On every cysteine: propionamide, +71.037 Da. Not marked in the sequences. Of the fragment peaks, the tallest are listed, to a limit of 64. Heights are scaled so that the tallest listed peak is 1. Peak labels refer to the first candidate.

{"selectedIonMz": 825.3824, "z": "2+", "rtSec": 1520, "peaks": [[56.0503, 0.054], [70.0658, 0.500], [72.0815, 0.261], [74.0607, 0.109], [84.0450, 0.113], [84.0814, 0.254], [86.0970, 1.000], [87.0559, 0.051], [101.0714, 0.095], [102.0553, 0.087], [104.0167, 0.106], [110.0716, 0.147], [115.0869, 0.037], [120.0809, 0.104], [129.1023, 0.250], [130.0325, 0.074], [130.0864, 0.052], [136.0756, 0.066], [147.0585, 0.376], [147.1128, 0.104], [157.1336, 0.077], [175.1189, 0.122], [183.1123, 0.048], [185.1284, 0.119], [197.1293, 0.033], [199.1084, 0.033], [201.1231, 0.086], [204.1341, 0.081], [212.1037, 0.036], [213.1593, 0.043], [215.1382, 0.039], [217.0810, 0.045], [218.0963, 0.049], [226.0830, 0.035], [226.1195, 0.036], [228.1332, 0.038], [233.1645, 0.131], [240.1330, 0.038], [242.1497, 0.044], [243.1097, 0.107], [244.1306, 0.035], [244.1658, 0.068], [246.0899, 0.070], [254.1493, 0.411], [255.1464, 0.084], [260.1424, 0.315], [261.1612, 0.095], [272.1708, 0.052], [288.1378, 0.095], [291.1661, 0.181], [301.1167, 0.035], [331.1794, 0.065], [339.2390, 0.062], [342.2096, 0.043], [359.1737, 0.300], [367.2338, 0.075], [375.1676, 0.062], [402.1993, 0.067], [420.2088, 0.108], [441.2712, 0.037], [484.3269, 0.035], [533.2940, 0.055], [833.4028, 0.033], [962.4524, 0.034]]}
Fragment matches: 147.1128 = y1, 204.1341 = y2, 291.1661 = y3, 420.2088 = y4, 533.2940 = y5, 833.4028 = y8, 185.1284 = b2, 359.1737 = b3, 129.1023 = y1-H2O, 130.0864 = y1-NH3, 402.1993 = y4-H2O, 157.1336 = a2, 331.1794 = a3, 301.1167 = int. EGN, 375.1676 = int. CLS, 84.0450 = immonium E-H2O, 84.0814 = immonium K-NH3, 86.0970 = immonium L/I, 87.0559 = immonium N, 102.0553 = immonium E
Proposed peptide: LACLSEEGNEIESGK
Estimated confidence: 99%
Also possible: none in contention
Molecular formula: C67H112N18O28S
Theoretical neutral mass: 1648.7614 Da
Precursor error: -6.8 ppm
Explained intensity: 41%
From protein: Exosome complex exonuclease RRP44 (DIS3, Q9Y2L1)
Location: 211-225
Protein's organism: Homo sapiens
Measured neutral mass: 1648.750 Da
Stretches of unproven order: L1-A2, L4-E7, G8-E10

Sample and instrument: Species: Homo sapiens. Proteins were subjected to digestion with trypsin. The instrument was Q Exactive HF, and the fragmentation method was HCD.